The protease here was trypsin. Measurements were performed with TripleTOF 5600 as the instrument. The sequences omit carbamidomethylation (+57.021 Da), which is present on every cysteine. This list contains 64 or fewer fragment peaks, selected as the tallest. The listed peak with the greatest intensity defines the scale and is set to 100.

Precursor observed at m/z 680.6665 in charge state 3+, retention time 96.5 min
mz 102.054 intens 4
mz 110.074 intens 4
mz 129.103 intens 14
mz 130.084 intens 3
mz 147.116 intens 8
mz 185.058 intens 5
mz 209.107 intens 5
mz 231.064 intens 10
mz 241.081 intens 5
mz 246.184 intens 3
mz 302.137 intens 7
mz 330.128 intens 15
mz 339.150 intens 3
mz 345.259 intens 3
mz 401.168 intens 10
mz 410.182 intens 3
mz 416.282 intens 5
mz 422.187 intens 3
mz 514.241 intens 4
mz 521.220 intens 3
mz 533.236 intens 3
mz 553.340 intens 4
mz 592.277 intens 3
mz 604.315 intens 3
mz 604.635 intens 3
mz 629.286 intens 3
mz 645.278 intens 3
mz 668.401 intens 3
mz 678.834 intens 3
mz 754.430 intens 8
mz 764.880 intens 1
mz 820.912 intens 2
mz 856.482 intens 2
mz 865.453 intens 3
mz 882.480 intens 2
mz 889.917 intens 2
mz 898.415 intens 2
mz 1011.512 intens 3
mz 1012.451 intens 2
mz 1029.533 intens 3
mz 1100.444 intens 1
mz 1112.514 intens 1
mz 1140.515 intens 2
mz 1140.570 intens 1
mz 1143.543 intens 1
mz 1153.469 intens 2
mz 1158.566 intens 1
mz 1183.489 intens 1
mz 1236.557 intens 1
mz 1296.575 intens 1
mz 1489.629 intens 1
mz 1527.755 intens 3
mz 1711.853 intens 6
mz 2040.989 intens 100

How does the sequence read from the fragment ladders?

Given a precursor m/z of 680.6665 and a charge of 3+, the neutral mass equals 2038.978 Da.

Starting from water plus a proton (19.018), the y series reads from the C-terminus:
y1 147.116: +128.098 = K
y2 246.184: +99.068 = V
y4 416.282: +170.098 = a gap that could be A + V, or G + L/I
y5 553.340: +137.058 = H
y7 754.430: +201.090 = a gap that could be N + S
y8 882.480: +128.050 = Q
y9 1011.512: +129.032 = E
y10 1140.570: +129.058 = E
Remainder from the last y ion to MH+: 899.41 = a gap, left open

b series, N-terminal residue first, counted from a proton (1.007):
b2 231.064: +230.057 = a mass that would fit D + D
b3 330.128: +99.064 = V
b4 401.168: +71.040 = A
b5 514.241: +113.073 = L/I

Joining the ladders at b 514.241 and y 1140.570: 386.18 = a gap, left open

These singly charged ions give only part of the sequence: <gap 230.057>VAL<gap 386.18>EEQ<gap 201.090>H<gap 170.098>VK. Any L could be I.

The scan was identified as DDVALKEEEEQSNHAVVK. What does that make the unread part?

230.057 Da is DD, whose residues add up to 230.054.
386.18 Da is KEE, whose residues add up to 386.180.
201.090 Da is SN, whose residues add up to 201.075.
170.098 Da is AV, whose residues add up to 170.106.
Whole peptide: calculated 2038.981 Da, measured 2038.978.

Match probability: 99%
Assignments: 102.054 = imm E, 110.074 = imm H, 129.103 = y1-H2O, 130.084 = y1-NH3, 147.116 = y1, 231.064 = b2, 246.184 = y2, 302.137 = a3, 330.128 = b3, 401.168 = b4, 410.182 = int. SNHA, 416.282 = y4, 514.241 = b5, 553.340 = y5, 754.430 = y7, 865.453 = y8-NH3, 882.480 = y8, 1011.512 = y9, 1012.451 = b9-NH3, 1140.515 = b10-H2O, 1140.570 = y10